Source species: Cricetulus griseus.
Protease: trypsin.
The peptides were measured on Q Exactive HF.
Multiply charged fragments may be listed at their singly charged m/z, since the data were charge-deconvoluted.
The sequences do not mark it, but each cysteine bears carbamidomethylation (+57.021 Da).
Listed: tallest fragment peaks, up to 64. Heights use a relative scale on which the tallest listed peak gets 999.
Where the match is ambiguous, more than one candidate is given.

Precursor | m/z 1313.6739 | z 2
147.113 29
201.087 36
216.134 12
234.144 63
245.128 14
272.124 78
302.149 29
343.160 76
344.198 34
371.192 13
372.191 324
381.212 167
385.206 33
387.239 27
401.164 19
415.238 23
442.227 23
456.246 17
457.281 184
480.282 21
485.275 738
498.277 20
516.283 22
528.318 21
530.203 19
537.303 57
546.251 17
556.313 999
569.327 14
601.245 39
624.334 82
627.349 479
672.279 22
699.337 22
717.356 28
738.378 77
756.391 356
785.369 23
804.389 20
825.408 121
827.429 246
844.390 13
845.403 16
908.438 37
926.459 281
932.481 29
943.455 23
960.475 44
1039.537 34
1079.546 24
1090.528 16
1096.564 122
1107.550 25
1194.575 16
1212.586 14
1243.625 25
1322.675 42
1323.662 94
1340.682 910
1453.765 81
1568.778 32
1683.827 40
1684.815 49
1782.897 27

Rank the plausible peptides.
  QFLLAAEAVDDIPFGITSNSGVFSK: 0.99

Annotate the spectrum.
mz,ion
556.313,b5-NH3
1340.682,y13
485.275,b4-NH3
627.349,b6-NH3
756.391,b7-NH3
372.191,b3-NH3
926.459,y9
827.429,b8-NH3
381.212,y3
1096.564,y11
825.408,y8
1323.662,y13-NH3
624.334,y6
1453.765,y14
272.124,int(AAE)
738.378,y7
343.160,int(AAEA)
234.144,y2
537.303,y5
1322.675,y13-H2O
1683.827,y16
908.438,y9-H2O
201.087,int(AE)
1039.537,y10
385.206,int(LAAE)
147.113,y1
302.149,int(PFG)
1782.897,y17
1243.625,y12
516.283,int(PFGIT)
480.282,y4
401.164,int(AVDD)
245.128,int(PF)
371.192,int(AEAV)
216.134,y2-H2O

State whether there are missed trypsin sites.
The peptide contains none.